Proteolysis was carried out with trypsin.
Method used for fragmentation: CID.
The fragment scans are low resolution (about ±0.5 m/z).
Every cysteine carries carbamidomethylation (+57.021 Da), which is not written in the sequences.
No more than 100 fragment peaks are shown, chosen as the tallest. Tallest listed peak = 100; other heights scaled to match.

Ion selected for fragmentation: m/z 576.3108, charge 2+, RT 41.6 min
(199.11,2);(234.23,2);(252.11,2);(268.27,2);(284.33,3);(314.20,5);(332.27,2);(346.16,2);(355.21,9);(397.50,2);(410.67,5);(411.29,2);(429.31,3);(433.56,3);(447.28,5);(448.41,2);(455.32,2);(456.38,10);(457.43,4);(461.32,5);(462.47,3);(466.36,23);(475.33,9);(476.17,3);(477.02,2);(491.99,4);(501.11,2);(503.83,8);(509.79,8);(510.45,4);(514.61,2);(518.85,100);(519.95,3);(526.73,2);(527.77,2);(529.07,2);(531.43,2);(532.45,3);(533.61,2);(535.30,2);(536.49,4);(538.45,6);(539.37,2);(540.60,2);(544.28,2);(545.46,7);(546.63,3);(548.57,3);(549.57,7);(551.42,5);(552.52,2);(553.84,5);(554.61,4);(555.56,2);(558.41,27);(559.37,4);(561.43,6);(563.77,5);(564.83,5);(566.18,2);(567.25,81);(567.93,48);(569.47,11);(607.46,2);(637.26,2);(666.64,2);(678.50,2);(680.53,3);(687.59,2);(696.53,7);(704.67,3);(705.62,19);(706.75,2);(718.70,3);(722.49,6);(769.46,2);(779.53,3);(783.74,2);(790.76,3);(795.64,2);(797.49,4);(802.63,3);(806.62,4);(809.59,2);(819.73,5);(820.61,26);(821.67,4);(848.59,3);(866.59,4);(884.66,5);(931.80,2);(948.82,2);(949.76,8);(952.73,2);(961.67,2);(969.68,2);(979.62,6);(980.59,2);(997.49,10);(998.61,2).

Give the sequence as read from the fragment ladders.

Given a precursor m/z of 576.3108 and a charge of 2+, the neutral mass equals 1150.607 Da.

The y-ion series, read from the C-terminus, with a start of 19.018 (water plus a proton):
y ion 355.21: +336.19 = a stretch that the mass alone does not identify
y ion 456.38: +101.17 = T
y ion 569.47: +113.09 = L/I
y ion 705.62: +136.15 = a stretch that the mass alone does not identify
y ion 820.61: +114.99 = D
y ion 949.76: +129.15 = E
From: last y ion; to: whole peptide (MH+); difference: 201.85 = a gap (could be A + M, or D + S, or T + T, in either order)

b series, reading in from the N-terminus, initial value a proton (1.007):
b ion 332.27: +331.26 = a stretch that the mass alone does not identify
b ion 447.28: +115.01 = D
b ion 696.53: +249.25 = a stretch that the mass alone does not identify
b ion 797.49: +100.96 = T
b ion 997.49: +200.00 = a gap (could be A + E, or L/I + S, or T + V, in either order)
Gap from the last b ion to MH+ - H2O: 136.11 = a stretch that the mass alone does not identify

Reading, N- to C-terminus: (201.85 Da)ED(136.15 Da)LT(200.00 Da)(136.11 Da) (unresolved stretches are given as masses). Read L as L or I.

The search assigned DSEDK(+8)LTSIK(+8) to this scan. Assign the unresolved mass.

201.85 = DS (calculated 202.059)
136.15 = K(+8) (calculated 136.109)
200.00 = SI (calculated 200.116)
136.11 = K(+8) (calculated 136.109)
Whole peptide: calculated 1150.605 Da, measured 1150.607.

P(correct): 0.99
Fragment ions: b3-H2O (314.20), b3 (332.27), y3 (355.21), b4-H2O (429.31), b4 (447.28), b4+i (448.41), y4 (456.38), y4+i (457.43), y8-H2O(2+) (466.36), y8(2+) (475.33), y9-H2O(2+) (509.79), y9(2+) (518.85), y5-H2O (551.42), precursor-H2O(2+) (567.25), y5 (569.47), b6-H2O (678.50), y6-H2O (687.59), b6 (696.53), y6 (705.62), y6+i (706.75), b7-H2O (779.53), b7 (797.49), y7-H2O (802.63), y7 (820.61), y7+i (821.67), b8-H2O (866.59), y8 (949.76), b9-H2O (979.62), b9 (997.49), b9+i (998.61)